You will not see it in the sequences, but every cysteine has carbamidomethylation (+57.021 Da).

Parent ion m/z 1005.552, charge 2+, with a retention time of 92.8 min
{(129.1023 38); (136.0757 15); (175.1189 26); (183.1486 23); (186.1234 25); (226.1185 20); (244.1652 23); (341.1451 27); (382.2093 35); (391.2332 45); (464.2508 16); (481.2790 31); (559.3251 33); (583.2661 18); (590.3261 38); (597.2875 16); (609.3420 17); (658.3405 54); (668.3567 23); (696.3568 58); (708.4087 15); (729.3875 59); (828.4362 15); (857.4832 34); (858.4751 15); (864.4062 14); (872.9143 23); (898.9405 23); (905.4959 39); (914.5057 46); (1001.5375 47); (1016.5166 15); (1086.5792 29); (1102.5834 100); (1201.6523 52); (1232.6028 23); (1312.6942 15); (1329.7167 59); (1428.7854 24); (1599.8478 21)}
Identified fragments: y1 at 175.1189 | y5 at 590.3261 | y8 at 857.4832 | y9 at 914.5057 | y10 at 1001.5375 | y11 at 1102.5834 | y12 at 1201.6523 | y13 at 1329.7167 | y14 at 1428.7854 | y16 at 1599.8478 | y18²⁺ at 905.4959 | y13-NH3 at 1312.6942 | int. GPA at 226.1185 | int. PLGN at 382.2093 | int. PLGNV at 481.2790
Sequence: SLPLGNVQVTSGPAVSTQVR - very high
Modifications: none | Calculated mass: 2009.0906 Da | Bonds covered: 11 of 19 | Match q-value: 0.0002 | Taxon: Tenebrio molitor | Observed mass: 2009.089 Da

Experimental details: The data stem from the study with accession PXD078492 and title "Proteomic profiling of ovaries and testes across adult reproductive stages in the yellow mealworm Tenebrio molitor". In terms of species, the sample is from Tenebrio molitor. The study profiles the proteomes of adult yellow mealworm gonads to follow reproductive ageing. Ovaries and testes were taken from one eclosion cohort at 1, 20 and 50 days after eclosion: newly emerged adults, peak oviposition and post-peak. Recorded for this sample: material: ovary; time: 1 days post-eclosion. Protein digestion was performed with trypsin. Acquisition details: instrument Q Exactive HF, fragmentation HCD.